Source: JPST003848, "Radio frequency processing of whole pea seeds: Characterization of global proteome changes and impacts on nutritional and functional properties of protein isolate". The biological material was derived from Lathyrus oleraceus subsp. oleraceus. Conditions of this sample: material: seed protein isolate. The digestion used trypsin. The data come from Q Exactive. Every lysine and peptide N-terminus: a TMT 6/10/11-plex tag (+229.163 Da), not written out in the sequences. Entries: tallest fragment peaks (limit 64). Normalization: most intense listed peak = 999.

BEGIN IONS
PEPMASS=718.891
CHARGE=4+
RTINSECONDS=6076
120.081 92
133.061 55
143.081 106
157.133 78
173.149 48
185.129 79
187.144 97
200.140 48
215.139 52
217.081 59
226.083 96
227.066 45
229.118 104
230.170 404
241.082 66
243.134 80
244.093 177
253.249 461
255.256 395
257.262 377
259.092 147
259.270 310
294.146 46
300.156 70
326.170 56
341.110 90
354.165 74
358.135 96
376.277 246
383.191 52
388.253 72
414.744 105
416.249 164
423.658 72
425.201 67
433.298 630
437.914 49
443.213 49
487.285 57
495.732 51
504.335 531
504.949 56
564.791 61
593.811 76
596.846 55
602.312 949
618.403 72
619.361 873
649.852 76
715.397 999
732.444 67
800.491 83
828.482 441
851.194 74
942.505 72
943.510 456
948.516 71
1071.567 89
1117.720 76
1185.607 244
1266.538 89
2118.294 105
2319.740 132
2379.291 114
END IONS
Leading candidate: WADLIDQNIEEIAALDTIDAGK
Match confidence: almost certain
Modifications: only the fixed ones; Molecular formula: C122[13C]8H208N28[15N]2O42; Theoretical neutral mass: 2871.5271 Da; Bonds covered: 14 of 21; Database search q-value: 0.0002; Precursor neutral mass: 2871.535 Da
Labelled peaks: 143.081: int(AA), 157.133: int(IA-CO), 185.129: int(IA), 187.144: int(TI-CO), 215.139: int(TI), 217.081: int(DT), 229.118: int(DL), 230.170: tag ion, 241.082: int(EE-H2O), 243.134: int(IE), 244.093: int(DQ), 259.092: int(EE), 300.156: int(ADL), 358.135: int(DQN), 376.277: y1, 388.253: a1, 416.249: b1, 433.298: y2, 443.213: int(EEIA), 487.285: b2, 504.335: y3, 602.312: b3, 619.361: y4, 715.397: b4, 732.444: y5, 800.491: a5, 828.482: b5, 943.510: b6, 948.516: y7, 1071.567: b7, 1185.607: b8